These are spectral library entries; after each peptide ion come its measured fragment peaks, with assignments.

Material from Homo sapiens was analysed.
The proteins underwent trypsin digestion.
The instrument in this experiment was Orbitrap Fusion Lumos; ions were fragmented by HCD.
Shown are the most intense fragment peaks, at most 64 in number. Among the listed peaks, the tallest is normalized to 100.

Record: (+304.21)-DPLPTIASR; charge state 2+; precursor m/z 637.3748
155.08 3
175.12 9 y1
178.24 2
181.10 2
199.11 2
224.10 3
230.17 10
233.18 3
242.11 4
295.14 3
305.21 6 tag ion
308.19 3
313.15 4
376.29 2
404.28 9
418.30 6
420.24 42 b1
451.32 17
460.75 3
491.28 3
496.29 11
505.33 5
566.35 18
610.35 3
615.86 3
627.35 2 y6-NH3
628.87 9
630.38 9 b3
633.39 2
644.37 4 y6
645.37 5
679.43 10
748.41 13
750.47 3
811.48 2
819.45 13
828.48 3 b5
829.48 3
837.50 5
838.49 2
854.51 43 y8
855.51 100
857.48 4
876.47 3
892.50 2
894.52 4
902.49 4
920.50 17
942.56 2
970.54 2
991.57 8
1045.59 5
1096.59 3
1099.60 2
1100.61 3
1112.62 6
1113.62 30
1116.62 18
1117.63 27
1118.63 29
1119.63 37
1143.61 2
1145.62 2
1146.63 2
Reliability: 95%

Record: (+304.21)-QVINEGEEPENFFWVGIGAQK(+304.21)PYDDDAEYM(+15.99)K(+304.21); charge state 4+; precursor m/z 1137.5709
159.09 9 immonium W
175.12 10
178.24 6
227.10 7 EP internal
230.17 6
305.21 13 tag ion
313.15 5
334.15 6 FW internal
341.15 24 PEN internal
388.29 14
418.30 4
433.27 14 b1
451.32 34 y1
460.22 5
488.21 14 PENF internal
532.34 19 b2
534.36 7 y2-CH4SO
550.39 8
565.29 4
590.26 6
598.35 8 y2
621.42 7
635.28 5 PENFF internal
645.42 29 b3
689.43 12 GAQK(+304.21) internal
697.42 6 y3-CH4SO
759.47 13 b4
761.42 10 y3
828.46 5
836.91 5
837.41 7
845.91 65
859.53 13
888.51 23 b5
945.53 8 b6
961.50 6 y5
968.00 9 y11-CH4SO^2+
1000.00 12 y11^2+
1012.49 10
1025.58 25
1067.55 5 y13-CH4SO^2+
1074.57 24 b7
1076.52 4 y6
1096.06 13 y14-CH4SO^2+
1099.55 8 y13^2+
1105.57 17
1127.55 4 y7-CH4SO
1128.06 25 y14^2+
1129.58 11
1175.62 5 a8
1181.11 22 y16-CH4SO^2+
1186.59 6 b8-NH3
1191.55 5 y7
1203.62 100 b8
1213.11 29 y16^2+
1230.65 6 y17-CH4SO^2+
1262.65 9 y17^2+
1349.70 4
1355.69 7 y18^2+
1399.74 5
1429.71 11 b10
1502.70 12 y10-CH4SO
1543.76 5 b11
1566.69 19 y10
Reliability: 99%

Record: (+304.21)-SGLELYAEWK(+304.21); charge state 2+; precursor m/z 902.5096
136.08 30 immonium Y
175.12 17
178.24 24
230.17 48
305.21 47 tag ion
359.71 15
388.29 29
392.25 25 b1
395.22 16
404.28 19
418.30 15
420.24 13
451.32 100 y1
534.36 22 a3
562.35 23 b3
594.78 11
605.32 18
637.40 45 y2
639.31 11
639.81 16
647.44 11
649.38 15
691.39 60 b4
718.41 11
726.38 12
748.45 13
762.47 45
766.44 31 y3
779.34 15
785.43 25
789.44 12
794.51 11
795.34 11
804.48 48 b5
808.38 28
837.48 37 y4
860.48 18
870.94 12
891.44 11
893.50 11 parent-H2O^2+
896.39 19
921.47 11
925.53 26
929.50 15
939.55 12 a6
947.51 16
967.54 43 b6
996.57 35
1000.54 41 y5
1036.50 12
1038.58 36 b7
1082.47 14
1083.47 16
1109.65 13
1113.63 20 y6
1167.62 53 b8
1207.57 18
1353.70 14 b9
1499.80 12
1574.85 12
1642.87 28
1646.89 29
1647.89 42
1648.89 73
Reliability: 99%

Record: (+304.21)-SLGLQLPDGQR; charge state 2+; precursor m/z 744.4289
148.08 3
148.19 3
149.37 3
175.12 10 y1
230.17 13
305.21 7 tag ion
343.17 2 y3-NH3
347.68 3
360.20 92 y3
392.25 15 b1
398.17 4 PDGQ internal
447.26 3
451.32 6
505.33 8 b2
508.34 7
512.25 3
517.75 3
522.36 2
535.31 3
548.37 12
555.25 11 y5-NH3
562.35 9 b3
572.28 14 y5
619.32 3
623.31 4
647.44 3 a4
668.34 3 y6-NH3
675.44 11 b4
685.36 7 y6
694.35 8
706.35 6
718.39 3
735.42 8 parent-H2O^2+
735.92 8 parent-NH3^2+
765.39 6
775.50 3 a5
793.39 12
803.50 29 b5
813.42 4 y7
822.41 4
888.59 4 a6
906.47 7
916.58 29 b6
926.51 3 y8
980.48 3
983.53 13 y9
1052.50 2
1096.61 14 y10
1121.52 2
1128.66 27 b8
1183.64 7
1258.69 14
1309.69 3
1313.71 5
1314.72 6
1315.71 12
1326.72 21
1327.72 30
1330.73 36
1331.73 41
1332.73 100
1359.72 2
1360.73 4
1361.73 6
Reliability: 99%